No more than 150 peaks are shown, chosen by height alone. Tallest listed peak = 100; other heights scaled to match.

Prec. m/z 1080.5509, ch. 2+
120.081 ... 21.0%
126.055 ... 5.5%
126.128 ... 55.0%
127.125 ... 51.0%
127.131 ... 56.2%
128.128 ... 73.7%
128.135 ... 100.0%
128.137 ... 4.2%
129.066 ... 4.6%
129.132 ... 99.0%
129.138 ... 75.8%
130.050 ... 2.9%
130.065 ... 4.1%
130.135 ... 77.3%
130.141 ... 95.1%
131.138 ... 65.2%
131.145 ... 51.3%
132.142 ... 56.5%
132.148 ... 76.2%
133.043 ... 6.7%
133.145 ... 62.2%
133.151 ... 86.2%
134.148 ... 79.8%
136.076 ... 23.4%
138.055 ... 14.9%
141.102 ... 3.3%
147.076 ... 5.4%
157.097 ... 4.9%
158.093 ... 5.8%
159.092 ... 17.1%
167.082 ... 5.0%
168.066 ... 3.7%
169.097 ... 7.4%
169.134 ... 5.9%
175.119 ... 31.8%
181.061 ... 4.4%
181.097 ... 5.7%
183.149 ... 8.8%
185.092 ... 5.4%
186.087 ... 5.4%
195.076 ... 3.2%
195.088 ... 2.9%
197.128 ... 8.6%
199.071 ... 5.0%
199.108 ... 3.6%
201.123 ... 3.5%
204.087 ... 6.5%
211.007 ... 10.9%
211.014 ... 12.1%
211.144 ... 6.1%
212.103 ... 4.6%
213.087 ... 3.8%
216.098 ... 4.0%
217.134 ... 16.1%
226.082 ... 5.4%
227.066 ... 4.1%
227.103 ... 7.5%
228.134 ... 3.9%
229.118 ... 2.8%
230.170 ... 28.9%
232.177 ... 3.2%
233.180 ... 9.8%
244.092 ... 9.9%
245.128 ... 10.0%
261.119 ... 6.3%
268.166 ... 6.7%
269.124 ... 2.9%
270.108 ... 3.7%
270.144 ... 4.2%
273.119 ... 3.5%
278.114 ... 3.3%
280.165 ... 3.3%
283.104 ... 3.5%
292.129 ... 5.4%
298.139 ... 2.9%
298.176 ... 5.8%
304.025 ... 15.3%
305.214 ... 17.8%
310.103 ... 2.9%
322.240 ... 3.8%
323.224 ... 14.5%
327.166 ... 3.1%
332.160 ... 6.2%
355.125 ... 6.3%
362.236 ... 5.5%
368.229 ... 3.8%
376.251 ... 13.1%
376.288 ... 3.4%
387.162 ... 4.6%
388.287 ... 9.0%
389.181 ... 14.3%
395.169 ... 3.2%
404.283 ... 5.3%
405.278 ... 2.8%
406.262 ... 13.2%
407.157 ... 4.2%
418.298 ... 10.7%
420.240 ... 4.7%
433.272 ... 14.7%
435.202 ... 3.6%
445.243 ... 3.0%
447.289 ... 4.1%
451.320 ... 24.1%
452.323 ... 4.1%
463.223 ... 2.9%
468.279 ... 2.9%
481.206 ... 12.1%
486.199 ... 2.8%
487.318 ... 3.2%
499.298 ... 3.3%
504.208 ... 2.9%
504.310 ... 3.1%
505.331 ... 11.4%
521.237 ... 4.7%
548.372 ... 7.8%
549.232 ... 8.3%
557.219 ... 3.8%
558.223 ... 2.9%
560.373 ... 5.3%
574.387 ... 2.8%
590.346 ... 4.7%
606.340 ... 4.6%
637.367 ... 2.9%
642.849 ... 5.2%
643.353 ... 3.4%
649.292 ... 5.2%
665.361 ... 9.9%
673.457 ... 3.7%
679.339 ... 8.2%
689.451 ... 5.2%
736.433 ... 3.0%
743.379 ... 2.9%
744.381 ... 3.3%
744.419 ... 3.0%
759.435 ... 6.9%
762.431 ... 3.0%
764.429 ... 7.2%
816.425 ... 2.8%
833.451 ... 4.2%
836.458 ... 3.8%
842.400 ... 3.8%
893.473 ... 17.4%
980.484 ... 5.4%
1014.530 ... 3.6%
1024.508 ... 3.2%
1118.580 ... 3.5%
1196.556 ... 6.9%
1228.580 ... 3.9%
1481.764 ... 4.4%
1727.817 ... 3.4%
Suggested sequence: (tmtpro)-QMDYTVGEVPISFVDR
Confidence in the match: 90%
Lower-ranked matches: nothing close
PTMs: a TMTpro tag on the N-terminus | Formula: C90[13C]7H151N21[15N]2O30S | Mass error: -1.0 ppm | Share of listed intensity explained: 65% | Bonds covered: 7 of 15 | Neutral mass: 2159.087 Da | Order not shown by the fragments: M2-D3, T5-V6, G7-E8, P10-D15
Peak identities: Imm-F (120.08) | reporter ion (126.13) | reporter ion (127.13) | reporter ion (127.13) | reporter ion (128.13) | reporter ion (128.14) | reporter ion (128.14) | reporter ion (129.13) | reporter ion (129.14) | reporter ion (130.14) | reporter ion (130.14) | reporter ion (131.14) | reporter ion (131.15) | reporter ion (132.14) | reporter ion (132.15) | reporter ion (133.15) | reporter ion (133.15) | reporter ion (134.15) | Imm-Y (136.08) | y1-NH3 (158.09) | y1 (175.12) | y2-NH3 (273.12) | whole tag (305.21) | a1 (405.28) | b1 (433.27) | b3 (679.34) | y7-NH3 (816.43) | y7 (833.45) | b4 (842.40) | b6-H2O (1024.51) | y10 (1118.58) | b8 (1228.58) | y13 (1481.76) | y15 (1727.82)

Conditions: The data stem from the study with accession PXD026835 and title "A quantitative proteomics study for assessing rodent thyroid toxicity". The sample originates from Rattus norvegicus. Sample details: strain: Wistar (RjHan:WI), male; material: liver; fraction: 2. The proteins were cleaved with trypsin. MS2 spectra: HCD, acquired on Q Exactive HF.